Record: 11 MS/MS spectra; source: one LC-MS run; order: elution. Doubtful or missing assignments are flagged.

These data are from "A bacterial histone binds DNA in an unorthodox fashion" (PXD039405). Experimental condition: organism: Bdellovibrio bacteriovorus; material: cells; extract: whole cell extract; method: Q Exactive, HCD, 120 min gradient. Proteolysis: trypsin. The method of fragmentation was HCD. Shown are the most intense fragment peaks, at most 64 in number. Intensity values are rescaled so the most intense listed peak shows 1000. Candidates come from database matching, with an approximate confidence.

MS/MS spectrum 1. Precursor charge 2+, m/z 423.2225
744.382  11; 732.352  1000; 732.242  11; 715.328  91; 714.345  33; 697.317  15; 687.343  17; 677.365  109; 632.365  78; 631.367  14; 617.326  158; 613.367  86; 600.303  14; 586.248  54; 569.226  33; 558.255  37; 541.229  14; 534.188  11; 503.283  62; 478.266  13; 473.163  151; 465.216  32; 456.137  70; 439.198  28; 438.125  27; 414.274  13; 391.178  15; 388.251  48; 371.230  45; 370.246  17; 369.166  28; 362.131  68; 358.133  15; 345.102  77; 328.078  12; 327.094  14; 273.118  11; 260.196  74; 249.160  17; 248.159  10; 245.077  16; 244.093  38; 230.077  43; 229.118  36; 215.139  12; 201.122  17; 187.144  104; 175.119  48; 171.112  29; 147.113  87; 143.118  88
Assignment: IN(+0.98)NDQIK
Posterior probability: 0.99
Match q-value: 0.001; Protein's organism: Bdellovibrio bacteriovorus
Matched peaks: 147.113 -> y1, 260.196 -> y2, 388.251 -> y3, 503.283 -> y4, 617.326 -> y5, 732.352 -> y6, 229.118 -> b2, 586.248 -> b5, 370.246 -> y3-18, 371.230 -> y3-17, 600.303 -> y5-17, 714.345 -> y6-18, 715.328 -> y6-17, 569.226 -> b5-17, 201.122 -> a2, 558.255 -> a5, 230.077 -> internal-N(+0.98)N, 244.093 -> internal-DQ, 345.102 -> internal-N(+0.98)ND, 358.133 -> internal-NDQ, 473.163 -> internal-N(+0.98)NDQ

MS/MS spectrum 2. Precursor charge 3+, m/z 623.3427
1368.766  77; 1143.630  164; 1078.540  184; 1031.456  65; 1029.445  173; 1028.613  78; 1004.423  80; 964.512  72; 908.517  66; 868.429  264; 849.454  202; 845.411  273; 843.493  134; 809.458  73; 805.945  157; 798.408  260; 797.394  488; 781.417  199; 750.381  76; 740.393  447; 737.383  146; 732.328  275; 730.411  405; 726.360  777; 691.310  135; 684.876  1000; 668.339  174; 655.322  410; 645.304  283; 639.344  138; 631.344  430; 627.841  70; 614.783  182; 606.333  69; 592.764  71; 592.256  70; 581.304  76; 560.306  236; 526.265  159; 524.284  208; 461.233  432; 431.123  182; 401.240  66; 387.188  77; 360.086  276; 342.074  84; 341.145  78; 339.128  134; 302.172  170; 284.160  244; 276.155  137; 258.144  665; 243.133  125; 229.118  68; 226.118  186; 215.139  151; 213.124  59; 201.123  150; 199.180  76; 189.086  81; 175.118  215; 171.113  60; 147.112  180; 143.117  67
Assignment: SGLIEPQDK(+57.02)IVAVGQEK
Posterior probability: 0.90
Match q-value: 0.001
Matched peaks: 147.112 -> y1, 276.155 -> y2, 461.233 -> y4, 560.306 -> y5, 631.344 -> y6, 730.411 -> y7, 843.493 -> y8, 1028.613 -> y9, 1143.630 -> y10, 1368.766 -> y12, 684.876 -> y12^2, 805.945 -> y14^2, 258.144 -> b3, 387.188 -> y3-17, 627.841 -> y11-17^2, 740.393 -> y13-18^2, 341.145 -> internal-PQD, 526.265 -> internal-PQDK(+57.02), 639.344 -> internal-PQDK(+57.02)I

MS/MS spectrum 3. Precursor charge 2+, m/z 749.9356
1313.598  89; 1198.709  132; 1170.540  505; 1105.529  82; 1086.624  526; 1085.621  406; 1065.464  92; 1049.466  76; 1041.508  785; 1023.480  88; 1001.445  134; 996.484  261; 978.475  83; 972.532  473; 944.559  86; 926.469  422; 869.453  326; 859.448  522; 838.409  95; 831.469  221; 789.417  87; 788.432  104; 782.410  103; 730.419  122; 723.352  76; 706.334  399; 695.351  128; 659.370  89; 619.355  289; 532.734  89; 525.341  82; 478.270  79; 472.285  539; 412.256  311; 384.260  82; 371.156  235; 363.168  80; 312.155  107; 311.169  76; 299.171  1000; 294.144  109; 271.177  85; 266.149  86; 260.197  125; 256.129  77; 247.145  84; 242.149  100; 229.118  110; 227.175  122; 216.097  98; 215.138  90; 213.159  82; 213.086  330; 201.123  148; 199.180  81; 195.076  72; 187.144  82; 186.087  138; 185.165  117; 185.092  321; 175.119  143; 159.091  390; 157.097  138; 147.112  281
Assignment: IGQILIAENGEVLK via the M+2 peak
Posterior probability: 0.90
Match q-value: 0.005; Protein's organism: Bdellovibrio bacteriovorus
Matched peaks: 147.112 -> y1, 260.197 -> y2, 659.370 -> y6, 859.448 -> y8, 972.532 -> y9, 1085.621 -> y10, 1198.709 -> y11, 299.171 -> b3, 412.256 -> b4, 525.341 -> b5, 271.177 -> a3, 384.260 -> a4, 1086.624 -> y10 13C

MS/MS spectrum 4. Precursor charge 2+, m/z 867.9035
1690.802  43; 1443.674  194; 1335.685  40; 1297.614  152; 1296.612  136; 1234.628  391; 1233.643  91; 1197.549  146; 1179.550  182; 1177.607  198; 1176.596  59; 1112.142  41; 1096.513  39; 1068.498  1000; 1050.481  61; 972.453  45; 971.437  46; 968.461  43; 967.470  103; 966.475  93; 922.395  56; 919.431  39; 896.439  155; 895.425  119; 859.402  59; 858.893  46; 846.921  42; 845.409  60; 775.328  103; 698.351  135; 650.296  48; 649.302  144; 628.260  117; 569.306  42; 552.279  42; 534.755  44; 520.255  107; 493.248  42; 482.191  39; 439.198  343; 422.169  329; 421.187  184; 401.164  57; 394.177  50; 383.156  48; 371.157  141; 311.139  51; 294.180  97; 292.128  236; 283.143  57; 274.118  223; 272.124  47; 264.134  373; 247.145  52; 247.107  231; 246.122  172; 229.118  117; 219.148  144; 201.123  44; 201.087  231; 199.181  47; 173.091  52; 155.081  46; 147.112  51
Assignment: QYFVEPGTDEQFFK
Posterior probability: 0.99
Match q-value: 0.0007; Protein's organism: Bdellovibrio bacteriovorus
Matched peaks: 147.112 -> y1, 294.180 -> y2, 569.306 -> y4, 698.351 -> y5, 971.437 -> y8, 1068.498 -> y9, 534.755 -> y9^2, 1197.549 -> y10, 1296.612 -> y11, 1443.674 -> y12, 292.128 -> b2, 439.198 -> b3, 552.279 -> y4-17, 1050.481 -> y9-18, 1179.550 -> y10-18, 274.118 -> b2-18, 421.187 -> b3-18, 422.169 -> b3-17, 520.255 -> b4-18, 649.302 -> b5-18, 264.134 -> a2, 858.893 -> precursor-18^2, 859.402 -> precursor-17^2, 155.081 -> internal-PG, 201.123 -> internal-VE-28, 219.148 -> internal-FV-28, 229.118 -> internal-VE, 247.145 -> internal-FV, 283.143 -> internal-YF-28, 311.139 -> internal-YF, 371.157 -> internal-PGTD, 628.260 -> internal-PGTDEQ, 1297.614 -> y11 13C

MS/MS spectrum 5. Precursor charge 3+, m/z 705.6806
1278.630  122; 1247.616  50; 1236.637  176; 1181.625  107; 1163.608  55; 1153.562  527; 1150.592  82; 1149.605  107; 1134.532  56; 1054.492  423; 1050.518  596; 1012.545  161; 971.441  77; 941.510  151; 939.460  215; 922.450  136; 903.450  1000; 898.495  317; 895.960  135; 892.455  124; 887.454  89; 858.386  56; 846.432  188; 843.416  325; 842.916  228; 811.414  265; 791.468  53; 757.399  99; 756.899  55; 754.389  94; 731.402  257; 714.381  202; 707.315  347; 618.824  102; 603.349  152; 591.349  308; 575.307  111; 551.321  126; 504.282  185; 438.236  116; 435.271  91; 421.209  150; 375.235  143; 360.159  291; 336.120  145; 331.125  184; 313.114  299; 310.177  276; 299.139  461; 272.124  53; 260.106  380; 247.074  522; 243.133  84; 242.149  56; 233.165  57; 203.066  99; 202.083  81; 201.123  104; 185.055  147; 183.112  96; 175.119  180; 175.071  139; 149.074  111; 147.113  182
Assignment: DSQVGDYLSHANLYLQYK via the M+1 peak
Posterior probability: 0.99
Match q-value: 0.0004; Protein's organism: Bdellovibrio bacteriovorus
Matched peaks: 147.113 -> y1, 310.177 -> y2, 438.236 -> y3, 551.321 -> y4, 714.381 -> y5, 941.510 -> y7, 1012.545 -> y8, 1149.605 -> y9, 575.307 -> y9^2, 1236.637 -> y10, 618.824 -> y10^2, 756.899 -> y12^2, 842.916 -> y14^2, 892.455 -> y15^2, 203.066 -> b2, 331.125 -> b3, 421.209 -> y3-17, 185.055 -> b2-18, 313.114 -> b3-18, 175.071 -> a2, 272.124 -> internal-VGD, 336.120 -> internal-GDY, 504.282 -> internal-NLYL, 757.399 -> y12^2 13C, 843.416 -> y14^2 13C

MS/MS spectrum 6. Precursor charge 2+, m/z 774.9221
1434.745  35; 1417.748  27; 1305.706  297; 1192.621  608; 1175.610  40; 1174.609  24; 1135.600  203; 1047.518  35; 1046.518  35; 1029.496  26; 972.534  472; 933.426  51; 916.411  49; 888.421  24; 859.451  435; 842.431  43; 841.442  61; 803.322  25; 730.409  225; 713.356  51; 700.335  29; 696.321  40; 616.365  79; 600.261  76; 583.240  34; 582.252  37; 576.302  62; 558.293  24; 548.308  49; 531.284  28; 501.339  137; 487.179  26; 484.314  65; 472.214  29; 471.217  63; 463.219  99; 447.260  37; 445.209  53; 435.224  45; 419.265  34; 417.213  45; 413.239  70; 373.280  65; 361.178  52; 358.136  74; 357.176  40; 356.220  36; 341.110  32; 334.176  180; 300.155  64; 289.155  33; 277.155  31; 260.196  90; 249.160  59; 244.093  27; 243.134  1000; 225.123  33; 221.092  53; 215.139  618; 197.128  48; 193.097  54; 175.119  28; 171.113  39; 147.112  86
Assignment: IEIGYLENDQLLK via the M+1 peak
Posterior probability: 0.99
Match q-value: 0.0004; Protein's organism: Bdellovibrio bacteriovorus
Matched peaks: 147.112 -> y1, 260.196 -> y2, 373.280 -> y3, 501.339 -> y4, 616.365 -> y5, 730.409 -> y6, 859.451 -> y7, 972.534 -> y8, 1135.600 -> y9, 1192.621 -> y10, 1305.706 -> y11, 1434.745 -> y12, 243.134 -> b2, 356.220 -> b3, 413.239 -> b4, 576.302 -> b5, 484.314 -> y4-17, 841.442 -> y7-18, 842.431 -> y7-17, 1174.609 -> y10-18, 225.123 -> b2-18, 558.293 -> b5-18, 1029.496 -> b9-18, 215.139 -> a2, 548.308 -> a5, 171.113 -> internal-IG, 193.097 -> internal-GY-28, 221.092 -> internal-GY, 244.093 -> internal-EN, 249.160 -> internal-YL-28, 277.155 -> internal-YL, 300.155 -> internal-EIG, 334.176 -> internal-IGY, 357.176 -> internal-LEN, 358.136 -> internal-NDQ, 447.260 -> internal-IGYL, 463.219 -> internal-EIGY, 471.217 -> internal-NDQL, 487.179 -> internal-ENDQ, 1175.610 -> y10-18 13C

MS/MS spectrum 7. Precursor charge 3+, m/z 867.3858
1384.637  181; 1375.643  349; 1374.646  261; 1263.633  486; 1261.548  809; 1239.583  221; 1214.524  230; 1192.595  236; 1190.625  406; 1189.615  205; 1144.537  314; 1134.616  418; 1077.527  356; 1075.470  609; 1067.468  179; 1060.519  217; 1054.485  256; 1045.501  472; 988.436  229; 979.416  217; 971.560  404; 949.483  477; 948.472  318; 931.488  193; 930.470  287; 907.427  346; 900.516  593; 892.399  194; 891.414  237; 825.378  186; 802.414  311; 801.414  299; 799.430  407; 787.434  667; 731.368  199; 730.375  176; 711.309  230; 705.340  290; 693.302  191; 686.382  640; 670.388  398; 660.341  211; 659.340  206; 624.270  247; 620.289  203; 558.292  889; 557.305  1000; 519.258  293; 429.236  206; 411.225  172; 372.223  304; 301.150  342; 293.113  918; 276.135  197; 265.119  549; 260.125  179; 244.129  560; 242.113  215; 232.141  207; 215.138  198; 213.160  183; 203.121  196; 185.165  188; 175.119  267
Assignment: KGSMN(+0.98)ASTDSLEDAFDMELPVEGR
Posterior probability: 0.50
Next best: KGSMNASTDSLEDAFDMELPVEGR via the M+1 peak (prob. 0.40)
Protein's organism: Bdellovibrio bacteriovorus
Matched peaks (best match): 175.119 -> y1, 232.141 -> y2, 557.305 -> y5, 670.388 -> y6, 799.430 -> y7, 930.470 -> y8, 1045.501 -> y9, 1075.470 -> b11-18

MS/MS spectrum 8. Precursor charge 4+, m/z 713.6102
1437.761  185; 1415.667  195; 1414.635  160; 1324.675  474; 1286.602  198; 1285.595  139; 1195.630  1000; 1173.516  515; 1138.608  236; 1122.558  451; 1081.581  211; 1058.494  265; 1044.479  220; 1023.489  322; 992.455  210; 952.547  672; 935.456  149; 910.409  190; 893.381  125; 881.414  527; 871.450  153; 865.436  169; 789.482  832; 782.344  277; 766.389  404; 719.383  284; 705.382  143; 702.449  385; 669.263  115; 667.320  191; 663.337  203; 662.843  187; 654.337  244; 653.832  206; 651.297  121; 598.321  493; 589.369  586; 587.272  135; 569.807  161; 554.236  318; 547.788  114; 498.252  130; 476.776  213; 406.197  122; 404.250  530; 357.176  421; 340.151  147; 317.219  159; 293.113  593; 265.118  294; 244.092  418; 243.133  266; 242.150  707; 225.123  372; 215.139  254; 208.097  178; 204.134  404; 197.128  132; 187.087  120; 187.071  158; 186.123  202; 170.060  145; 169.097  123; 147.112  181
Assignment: LQDPFGHDLVYELEGGEYSLK(+57.02)SLGK
Posterior probability: 0.90
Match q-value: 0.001; Protein's organism: Bdellovibrio bacteriovorus
Matched peaks: 147.112 -> y1, 204.134 -> y2, 317.219 -> y3, 404.250 -> y4, 589.369 -> y5, 197.128 -> y5^3, 702.449 -> y6, 789.482 -> y7, 952.547 -> y8, 476.776 -> y8^2, 1081.581 -> y9, 1138.608 -> y10, 569.807 -> y10^2, 1195.630 -> y11, 598.321 -> y11^2, 1324.675 -> y12, 662.843 -> y12^2, 1437.761 -> y13, 719.383 -> y13^2, 865.436 -> y15^2, 242.150 -> b2, 357.176 -> b3, 910.409 -> b8, 1023.489 -> b9, 1122.558 -> b10, 186.123 -> y2-18, 653.832 -> y12-18^2, 225.123 -> b2-17, 340.151 -> b3-17, 893.381 -> b8-17, 187.071 -> internal-EG, 215.139 -> internal-EL-28, 243.133 -> internal-EL, 244.092 -> internal-QD, 265.118 -> internal-YE-28, 293.113 -> internal-YE, 406.197 -> internal-YEL, 554.236 -> internal-PFGHD, 667.320 -> internal-PFGHDL, 654.337 -> y12-18^2 13C

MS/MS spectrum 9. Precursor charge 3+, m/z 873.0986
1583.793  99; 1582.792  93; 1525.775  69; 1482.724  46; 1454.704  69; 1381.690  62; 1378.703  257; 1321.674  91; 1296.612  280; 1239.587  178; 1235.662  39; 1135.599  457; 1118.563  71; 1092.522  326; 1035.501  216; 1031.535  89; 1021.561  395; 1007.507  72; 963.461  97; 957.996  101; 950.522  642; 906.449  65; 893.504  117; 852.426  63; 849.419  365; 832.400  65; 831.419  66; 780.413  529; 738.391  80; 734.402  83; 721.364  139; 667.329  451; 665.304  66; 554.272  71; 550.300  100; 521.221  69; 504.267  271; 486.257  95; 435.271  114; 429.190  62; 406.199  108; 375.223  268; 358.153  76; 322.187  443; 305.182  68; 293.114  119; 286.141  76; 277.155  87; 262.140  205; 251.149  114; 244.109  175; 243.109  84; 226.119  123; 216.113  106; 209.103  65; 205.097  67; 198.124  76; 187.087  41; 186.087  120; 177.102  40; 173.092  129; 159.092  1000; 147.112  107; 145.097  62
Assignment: IAHLN(+0.98)GNQWGFGWNAGILYELDK
Posterior probability: 0.95
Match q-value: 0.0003; Protein's organism: Escherichia coli
Matched peaks: 147.112 -> y1, 262.140 -> y2, 375.223 -> y3, 504.267 -> y4, 667.329 -> y5, 780.413 -> y6, 893.504 -> y7, 950.522 -> y8, 1021.561 -> y9, 1135.599 -> y10, 1321.674 -> y11, 1378.703 -> y12, 1525.775 -> y13, 1582.792 -> y14, 322.187 -> b3, 435.271 -> b4, 550.300 -> b5, 721.364 -> b7, 849.419 -> b8, 1035.501 -> b9, 1092.522 -> b10, 1239.587 -> b11, 1296.612 -> b12, 486.257 -> y4-18, 1118.563 -> y10-17, 831.419 -> b8-18, 832.400 -> b8-17, 1007.507 -> a9, 177.102 -> internal-GF-28, 186.087 -> internal-NA, 205.097 -> internal-GF, 209.103 -> internal-AH, 216.113 -> internal-WG-28, 243.109 -> internal-NQ, 244.109 -> internal-WG, 251.149 -> internal-HL, 277.155 -> internal-LY, 286.141 -> internal-LN(+0.98)G, 293.114 -> internal-YE, 358.153 -> internal-GWN, 406.199 -> internal-LYE, 429.190 -> internal-NQW, 521.221 -> internal-YELD, 159.092 -> imm(W), 1583.793 -> y14 13C

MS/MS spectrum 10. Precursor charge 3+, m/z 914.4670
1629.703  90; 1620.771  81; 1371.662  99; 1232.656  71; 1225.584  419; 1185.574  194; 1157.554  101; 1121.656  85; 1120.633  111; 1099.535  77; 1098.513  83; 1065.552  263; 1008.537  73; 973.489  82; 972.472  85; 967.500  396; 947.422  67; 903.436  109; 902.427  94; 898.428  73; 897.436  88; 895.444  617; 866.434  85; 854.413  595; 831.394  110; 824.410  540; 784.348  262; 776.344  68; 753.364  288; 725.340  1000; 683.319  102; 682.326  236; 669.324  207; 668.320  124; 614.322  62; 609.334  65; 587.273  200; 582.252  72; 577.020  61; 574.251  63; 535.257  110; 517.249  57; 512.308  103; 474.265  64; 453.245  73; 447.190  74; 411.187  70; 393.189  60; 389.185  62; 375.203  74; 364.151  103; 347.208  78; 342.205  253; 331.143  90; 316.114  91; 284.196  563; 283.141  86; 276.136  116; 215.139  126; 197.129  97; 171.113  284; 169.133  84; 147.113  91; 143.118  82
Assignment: AVLLDPVGAQGVTFDASMITAFEQMK via the M+2 peak
Posterior probability: 0.90
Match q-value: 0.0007; Protein's organism: Bdellovibrio bacteriovorus
Matched peaks: 147.113 -> y1, 535.257 -> y4, 682.326 -> y5, 753.364 -> y6, 854.413 -> y7, 967.500 -> y8, 1098.513 -> y9, 1185.574 -> y10, 171.113 -> b2, 284.196 -> b3, 512.308 -> b5, 1120.633 -> b12, 389.185 -> y3-17, 517.249 -> y4-18, 143.118 -> a2, 342.205 -> internal-LLD, 364.151 -> internal-TFD, 453.245 -> internal-PVGAQ

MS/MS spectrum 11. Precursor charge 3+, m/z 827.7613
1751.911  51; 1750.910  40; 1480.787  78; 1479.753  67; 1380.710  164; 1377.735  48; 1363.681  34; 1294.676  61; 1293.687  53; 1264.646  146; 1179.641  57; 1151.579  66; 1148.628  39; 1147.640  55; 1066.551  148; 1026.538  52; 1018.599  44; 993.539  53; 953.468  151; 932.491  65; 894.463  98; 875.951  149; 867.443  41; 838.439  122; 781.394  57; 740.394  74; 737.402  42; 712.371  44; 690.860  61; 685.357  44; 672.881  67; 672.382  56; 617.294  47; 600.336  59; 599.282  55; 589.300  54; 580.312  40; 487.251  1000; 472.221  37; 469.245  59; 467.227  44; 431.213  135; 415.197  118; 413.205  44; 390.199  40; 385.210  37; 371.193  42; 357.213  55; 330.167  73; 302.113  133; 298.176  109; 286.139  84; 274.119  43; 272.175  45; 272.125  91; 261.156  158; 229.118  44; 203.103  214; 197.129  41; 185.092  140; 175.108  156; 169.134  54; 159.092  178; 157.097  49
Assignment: TTLDWLGDVVSNLLDTHIPEGGK via the M+1 peak
Posterior probability: 0.99
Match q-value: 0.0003; Protein's organism: Bdellovibrio bacteriovorus
Matched peaks: 261.156 -> y3, 390.199 -> y4, 487.251 -> y5, 600.336 -> y6, 737.402 -> y7, 838.439 -> y8, 953.468 -> y9, 1066.551 -> y10, 1179.641 -> y11, 1293.687 -> y12, 1380.710 -> y13, 690.860 -> y13^2, 740.394 -> y14^2, 1750.910 -> y17, 875.951 -> y17^2, 932.491 -> y18^2, 203.103 -> b2, 431.213 -> b4, 617.294 -> b5, 469.245 -> y5-18, 1363.681 -> y13-17, 867.443 -> y17-17^2, 185.092 -> b2-18, 298.176 -> b3-18, 413.205 -> b4-18, 599.282 -> b5-18, 712.371 -> b6-18, 175.108 -> a2, 589.300 -> a5, 229.118 -> internal-LD, 272.125 -> internal-GDV, 274.119 -> internal-DW-28, 286.139 -> internal-LGD, 302.113 -> internal-DW, 330.167 -> internal-TLD, 371.193 -> internal-GDVV, 385.210 -> internal-LGDV, 415.197 -> internal-LDW, 467.227 -> internal-LDTH, 472.221 -> internal-DWLG, 159.092 -> imm(W), 1751.911 -> y17 13C